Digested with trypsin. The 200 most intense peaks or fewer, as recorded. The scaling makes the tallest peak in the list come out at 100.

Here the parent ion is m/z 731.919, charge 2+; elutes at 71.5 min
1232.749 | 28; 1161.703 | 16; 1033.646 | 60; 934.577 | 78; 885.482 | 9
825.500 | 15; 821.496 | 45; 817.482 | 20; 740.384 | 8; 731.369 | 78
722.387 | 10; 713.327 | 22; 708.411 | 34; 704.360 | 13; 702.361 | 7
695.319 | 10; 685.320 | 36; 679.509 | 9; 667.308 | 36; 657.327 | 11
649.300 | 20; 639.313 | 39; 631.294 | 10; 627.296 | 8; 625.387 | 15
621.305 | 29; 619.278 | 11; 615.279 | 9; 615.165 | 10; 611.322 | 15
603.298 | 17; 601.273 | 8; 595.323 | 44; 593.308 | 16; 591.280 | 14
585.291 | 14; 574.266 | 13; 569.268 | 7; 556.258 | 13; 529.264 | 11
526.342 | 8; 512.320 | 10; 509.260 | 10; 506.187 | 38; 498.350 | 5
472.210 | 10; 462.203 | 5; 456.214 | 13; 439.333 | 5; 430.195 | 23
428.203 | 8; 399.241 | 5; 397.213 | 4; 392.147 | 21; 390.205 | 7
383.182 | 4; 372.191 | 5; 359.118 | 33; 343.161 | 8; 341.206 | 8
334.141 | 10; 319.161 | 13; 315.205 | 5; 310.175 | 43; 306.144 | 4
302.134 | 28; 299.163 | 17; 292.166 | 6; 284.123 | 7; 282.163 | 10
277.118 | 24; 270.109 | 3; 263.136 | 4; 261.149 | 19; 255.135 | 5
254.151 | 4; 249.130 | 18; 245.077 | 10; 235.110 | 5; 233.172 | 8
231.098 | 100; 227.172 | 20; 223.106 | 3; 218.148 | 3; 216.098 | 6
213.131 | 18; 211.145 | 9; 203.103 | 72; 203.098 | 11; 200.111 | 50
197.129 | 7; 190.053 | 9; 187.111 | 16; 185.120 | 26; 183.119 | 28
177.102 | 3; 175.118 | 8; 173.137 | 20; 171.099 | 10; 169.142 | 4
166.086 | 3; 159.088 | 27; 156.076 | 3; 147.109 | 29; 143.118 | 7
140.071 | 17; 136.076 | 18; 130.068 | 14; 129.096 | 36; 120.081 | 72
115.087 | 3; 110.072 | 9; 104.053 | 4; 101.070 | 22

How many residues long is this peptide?
Number of residues: 12.

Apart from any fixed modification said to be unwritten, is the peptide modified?
No, none.

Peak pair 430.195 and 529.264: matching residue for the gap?
Observed difference: 99.069. Matching residue: valine (V). Residue mass: 99.068.

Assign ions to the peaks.
y2 = 310.175 | y4 = 595.323 | y5 = 708.411 | y6 = 821.496 | y7 = 934.577 | y8 = 1033.646 | y9 = 1161.703 | y10 = 1232.749 | b2 = 231.098 | b3 = 302.134 | b4 = 430.195 | b5 = 529.264 | y2-18 = 292.166 | b3-18 = 284.123 | a2 = 203.103 | int. LWV = 399.241 | int. LLWV = 512.320 | int. LLLW = 526.342 | imm(Q) = 101.070 | imm(Y) = 136.076

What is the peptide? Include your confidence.
TEAQVLLLWVYK (almost certain)

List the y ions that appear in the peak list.
y2, y4, y5, y6, y7, y8, y9 and y10.

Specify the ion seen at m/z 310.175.
Ion: y2. m/z: 310.175. Corresponds to the last 2 residues (YK), charge 1+.

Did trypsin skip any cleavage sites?
Count: 0.